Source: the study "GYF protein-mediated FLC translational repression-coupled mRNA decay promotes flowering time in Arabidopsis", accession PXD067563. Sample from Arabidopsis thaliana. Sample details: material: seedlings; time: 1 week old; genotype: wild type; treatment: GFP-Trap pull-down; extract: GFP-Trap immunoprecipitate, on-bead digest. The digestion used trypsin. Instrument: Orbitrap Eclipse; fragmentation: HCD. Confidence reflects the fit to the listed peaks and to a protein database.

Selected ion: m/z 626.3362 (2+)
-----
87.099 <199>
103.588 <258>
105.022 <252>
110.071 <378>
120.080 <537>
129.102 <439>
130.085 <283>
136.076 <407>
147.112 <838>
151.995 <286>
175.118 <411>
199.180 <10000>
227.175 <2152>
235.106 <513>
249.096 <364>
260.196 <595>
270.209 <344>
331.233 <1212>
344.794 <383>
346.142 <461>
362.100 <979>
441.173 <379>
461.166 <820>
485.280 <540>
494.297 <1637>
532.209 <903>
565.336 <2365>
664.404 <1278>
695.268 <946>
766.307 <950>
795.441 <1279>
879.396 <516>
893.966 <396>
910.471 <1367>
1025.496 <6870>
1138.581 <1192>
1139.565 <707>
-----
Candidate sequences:
#1 LIDDMVAYALK 99%
Modified residues: none
Molecular formula: C57H94N12O17S
Bond coverage: 10 of 10
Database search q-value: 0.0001
Protein's organism: Arabidopsis thaliana
Residues the ladder does not order: none
Annotated peaks: 129.102 [y1-18]; 130.085 [y1-17]; 136.076 [Imm-Y]; 147.112 [y1]; 199.180 [a2]; 227.175 [b2]; 235.106 [internal AY]; 260.196 [y2]; 331.233 [y3]; 346.142 [internal DMV]; 362.100 [internal DDM]; 461.166 [internal DDMV]; 494.297 [y4]; 565.336 [y5]; 664.404 [y6]; 795.441 [y7]; 910.471 [y8]; 1025.496 [y9]; 1138.581 [y10]